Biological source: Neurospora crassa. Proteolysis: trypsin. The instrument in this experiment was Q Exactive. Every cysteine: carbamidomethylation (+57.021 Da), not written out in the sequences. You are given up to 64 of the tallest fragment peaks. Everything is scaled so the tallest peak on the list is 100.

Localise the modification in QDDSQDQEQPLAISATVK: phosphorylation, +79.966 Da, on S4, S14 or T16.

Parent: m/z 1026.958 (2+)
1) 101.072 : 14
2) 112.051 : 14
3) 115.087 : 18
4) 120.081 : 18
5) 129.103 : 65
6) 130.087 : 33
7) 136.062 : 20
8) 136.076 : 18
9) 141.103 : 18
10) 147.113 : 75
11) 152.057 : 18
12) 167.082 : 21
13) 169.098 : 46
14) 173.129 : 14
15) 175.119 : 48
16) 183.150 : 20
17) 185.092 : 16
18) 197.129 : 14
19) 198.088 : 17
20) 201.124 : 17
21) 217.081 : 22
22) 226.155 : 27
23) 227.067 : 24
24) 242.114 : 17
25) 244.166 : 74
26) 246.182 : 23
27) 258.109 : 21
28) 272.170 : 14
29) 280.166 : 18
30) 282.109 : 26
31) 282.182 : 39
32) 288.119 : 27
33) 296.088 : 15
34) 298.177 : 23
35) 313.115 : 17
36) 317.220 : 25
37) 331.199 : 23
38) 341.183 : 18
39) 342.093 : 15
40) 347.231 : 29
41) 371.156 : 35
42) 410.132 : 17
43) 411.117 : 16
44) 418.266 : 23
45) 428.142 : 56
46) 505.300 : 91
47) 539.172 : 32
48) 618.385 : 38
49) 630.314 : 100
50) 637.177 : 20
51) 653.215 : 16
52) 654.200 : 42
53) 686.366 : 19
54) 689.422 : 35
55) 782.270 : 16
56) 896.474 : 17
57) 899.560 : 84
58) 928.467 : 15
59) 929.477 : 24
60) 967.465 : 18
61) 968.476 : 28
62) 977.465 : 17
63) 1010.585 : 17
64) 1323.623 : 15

The ions y6 at 618.385, y7 at 689.422 and y9 at 899.560 fit S4 and not S14. Placement on S4 fits y6 at 618.385, y7 at 689.422 and y9 at 899.560; placement on T16 does not. Position of the modification: S4. Written out: QDDS[+79.9663]QDQEQPLAISATVK.

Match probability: 99%
Annotation:
ion	m/z
a1	101.072
y1-H2O	129.103
y1-NH3	130.087
y1	147.113
b2-NH3	227.067
y2	246.182
int PLA	282.182
b3-NH3	342.093
y3	347.231
y4	418.266
b4-H3PO4	428.142
y5	505.300
y6	618.385
y7	689.422
y9	899.560
y10-NH3	1010.585